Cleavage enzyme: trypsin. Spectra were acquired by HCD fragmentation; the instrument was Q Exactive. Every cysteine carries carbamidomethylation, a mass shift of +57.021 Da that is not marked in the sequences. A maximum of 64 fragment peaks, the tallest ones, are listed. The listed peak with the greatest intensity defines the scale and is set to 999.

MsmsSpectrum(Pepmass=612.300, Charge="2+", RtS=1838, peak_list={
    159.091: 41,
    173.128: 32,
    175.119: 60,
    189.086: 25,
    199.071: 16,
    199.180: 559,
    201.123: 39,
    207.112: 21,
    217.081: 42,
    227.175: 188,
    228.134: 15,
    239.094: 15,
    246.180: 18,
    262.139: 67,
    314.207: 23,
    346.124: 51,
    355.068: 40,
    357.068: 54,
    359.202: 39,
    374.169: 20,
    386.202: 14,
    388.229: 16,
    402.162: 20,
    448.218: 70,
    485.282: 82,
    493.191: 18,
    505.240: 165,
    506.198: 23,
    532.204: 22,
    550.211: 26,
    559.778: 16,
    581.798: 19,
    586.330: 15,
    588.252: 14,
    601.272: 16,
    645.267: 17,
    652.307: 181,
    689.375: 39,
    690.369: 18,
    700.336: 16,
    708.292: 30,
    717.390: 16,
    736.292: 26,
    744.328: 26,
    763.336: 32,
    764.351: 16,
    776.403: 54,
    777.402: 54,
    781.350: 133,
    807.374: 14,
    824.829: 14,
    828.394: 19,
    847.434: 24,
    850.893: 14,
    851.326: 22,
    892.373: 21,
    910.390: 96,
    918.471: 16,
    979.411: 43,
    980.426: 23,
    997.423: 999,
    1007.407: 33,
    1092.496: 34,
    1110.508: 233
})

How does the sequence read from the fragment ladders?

Precursor m/z 612.300 at 2+ works out to 1222.585 Da neutral mass.

Reading the y ions from the C-terminus, with water plus a proton (19.018) as the start:
y2 262.139: +243.121 = a gap (could be D + K, or R + S, in either order)
y3 448.218: +186.079 = W
y4 505.240: +57.022 = G
y5 652.307: +147.067 = F
y6 781.350: +129.043 = E
y7 910.390: +129.040 = E
y8 997.423: +87.033 = S
y9 1110.508: +113.085 = L/I
The last y ion falls 113.08 short of MH+, which corresponds to L/I

Here is the b series, read from the N-terminus and starting from a proton (1.007):
b2 227.175: +226.168 = perhaps L/I + L/I
b3 314.207: +87.032 = S

These singly charged ions give only part of the sequence: LLSEEFGW<gap 243.121>. Leu and Ile weigh the same, so both are written L.

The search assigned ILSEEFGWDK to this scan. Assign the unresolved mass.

- DK: calculated 243.122, observed 243.121
Calculated mass 1222.587 Da; observed 1222.585 Da.

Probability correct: 0.99
Assigned peaks: y2+ +DK at 262.139, y3+ +W at 448.218, y4+ +G at 505.240, y5+ +F at 652.307, y6+ +E at 781.350, y7+ +E at 910.390, y8+ +S at 997.423, y9+ +L at 1110.508, b2+ +IL at 227.175, b3+ +S at 314.207, y6-H2O+ at 763.336, y8-H2O+ at 979.411, y9-H2O+ at 1092.496, a2+ at 199.180, int LS-CO at 173.128, int SE-CO at 189.086, int SE-H2O at 199.071, int LS at 201.123, int SE at 217.081, int SEE at 346.124, int SEEF at 493.191, immonium W at 159.091